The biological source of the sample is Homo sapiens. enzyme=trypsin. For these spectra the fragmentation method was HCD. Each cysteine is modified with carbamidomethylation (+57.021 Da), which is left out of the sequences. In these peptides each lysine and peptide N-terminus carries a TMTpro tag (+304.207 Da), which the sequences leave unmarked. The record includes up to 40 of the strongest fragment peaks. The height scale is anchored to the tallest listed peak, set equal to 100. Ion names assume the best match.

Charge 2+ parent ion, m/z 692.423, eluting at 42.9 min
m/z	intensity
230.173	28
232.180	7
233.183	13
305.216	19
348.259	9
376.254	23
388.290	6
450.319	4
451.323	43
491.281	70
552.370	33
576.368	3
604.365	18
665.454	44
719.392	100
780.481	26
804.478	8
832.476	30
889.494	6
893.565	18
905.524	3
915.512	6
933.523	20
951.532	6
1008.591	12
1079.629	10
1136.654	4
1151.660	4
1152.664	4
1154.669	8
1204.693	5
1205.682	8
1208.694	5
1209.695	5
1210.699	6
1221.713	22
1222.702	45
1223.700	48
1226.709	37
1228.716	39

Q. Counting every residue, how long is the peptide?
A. The peptide has 7 residues.

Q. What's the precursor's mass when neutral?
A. 1382.831 Da, which is the difference m/z − 1.00728 multiplied by 2.

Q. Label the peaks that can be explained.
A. 451.323 (y1+); 552.370 (y2+); 665.454 (y3+); 780.481 (y4+); 893.565 (y5+); 1008.591 (y6+); 376.254 (b1+); 491.281 (b2+); 604.365 (b3+); 719.392 (b4+); 832.476 (b5+); 933.523 (b6+); 915.512 (b6-H2O+); 348.259 (a1+); 576.368 (a3+); 804.478 (a5+); 905.524 (a6+); 305.216 (whole tag)

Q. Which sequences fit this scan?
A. {"ADIDLTK": "fairly confident, 90%", "ADLDITK": "doubtful, 5%"}